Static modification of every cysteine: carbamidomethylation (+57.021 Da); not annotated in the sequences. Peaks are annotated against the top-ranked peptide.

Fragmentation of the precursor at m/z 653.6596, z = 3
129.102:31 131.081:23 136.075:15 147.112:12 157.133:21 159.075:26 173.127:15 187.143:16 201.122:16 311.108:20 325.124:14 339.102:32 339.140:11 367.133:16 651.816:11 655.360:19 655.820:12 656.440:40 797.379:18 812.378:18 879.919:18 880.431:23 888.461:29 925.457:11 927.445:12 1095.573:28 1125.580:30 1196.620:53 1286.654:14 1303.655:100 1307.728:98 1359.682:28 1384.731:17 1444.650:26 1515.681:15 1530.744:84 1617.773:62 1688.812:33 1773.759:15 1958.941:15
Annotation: y_1 +K (147.11) | y_7 (797.38) | y_16++ (879.92) | b_2 +LS (201.12) | y_1-H2O (129.10) | y_14-H2O (1515.68) | a_2 (173.13)
Putative peptide: LSPKHPESNTAGM[Oxidation]DIFAK
Probability correct: 60%
Could also be: another sequence or form (40%)

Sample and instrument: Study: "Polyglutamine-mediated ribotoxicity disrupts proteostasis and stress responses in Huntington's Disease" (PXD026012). Organisms in this study: Homo sapiens and Mus musculus. The study asks how polyglutamine-expanded huntingtin disrupts translation, leading to ribosome pausing, collisions and eIF5A depletion in Huntington's disease models. Proteomics was done on isolated polysomes, including RNase-digested polysomes, and on detergent-resistant aggregate fractions from HD mouse brain and cultured cells. Sample conditions: method: HCD, Orbitrap MS/MS peak list (MaxQuant). Proteolysis was carried out with trypsin. Fragment m/z values are singly charged equivalents where a charge could be assigned, and as recorded otherwise.